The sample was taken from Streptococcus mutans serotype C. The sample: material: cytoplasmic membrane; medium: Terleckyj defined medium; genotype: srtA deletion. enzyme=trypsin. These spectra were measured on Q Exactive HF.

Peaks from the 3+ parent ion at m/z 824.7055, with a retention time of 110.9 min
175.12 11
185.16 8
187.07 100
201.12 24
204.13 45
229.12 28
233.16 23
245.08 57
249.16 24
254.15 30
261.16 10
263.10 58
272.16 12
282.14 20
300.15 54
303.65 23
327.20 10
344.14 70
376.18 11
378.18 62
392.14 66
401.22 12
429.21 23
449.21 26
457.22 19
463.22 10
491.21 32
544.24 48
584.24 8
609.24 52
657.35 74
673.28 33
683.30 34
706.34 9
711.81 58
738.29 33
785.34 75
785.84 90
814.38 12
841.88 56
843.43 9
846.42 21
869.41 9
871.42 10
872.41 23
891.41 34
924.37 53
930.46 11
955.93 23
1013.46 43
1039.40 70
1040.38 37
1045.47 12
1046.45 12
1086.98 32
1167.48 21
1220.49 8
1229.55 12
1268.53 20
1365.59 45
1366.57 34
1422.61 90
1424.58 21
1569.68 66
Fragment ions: 204.13 [y2]; 378.18 [y3]; 449.21 [y4]; 609.24 [y5]; 738.29 [y6]; 924.37 [y7]; 1039.40 [y8]; 1167.48 [y9]; 584.24 [y9^2]; 1268.53 [y10]; 1365.59 [y11]; 683.30 [y11^2]; 1422.61 [y12]; 711.81 [y12^2]; 1569.68 [y13]; 785.34 [y13^2]; 841.88 [y14^2]; 891.41 [y15^2]; 955.93 [y16^2]; 1013.46 [y17^2]; 1086.98 [y18^2]; 187.07 [b2]; 300.15 [b3]; 282.14 [b3-H2O]; 429.21 [b4-H2O]; 544.24 [b5-H2O]; 673.28 [b6-H2O]; 272.16 [a3]; 201.12 [internal EV-CO]; 229.12 [internal EV]; 233.16 [internal LF-CO]; 245.08 [internal DE]; 261.16 [internal LF]; 263.10 [internal FD]; 327.20 [internal PTK]; 344.14 [internal DEV]; 376.18 [internal LFD]; 392.14 [internal FDE]; 491.21 [internal FDEV]; 785.84 [y13^2 13C]
Proposed sequence: EGLFDEVIFGPTKDWEC(cam)AC(pam)GK
Estimated probability: 0.90
Modifications: carbamidomethylation on C17 and propionamide on C19
Bonds covered: 18 of 20
From protein: DNA-directed RNA polymerase subunit beta' (rpoC, Q8DS47)
Protein positions: 44-64
Order not shown by the fragments: E1-G2, G20-K21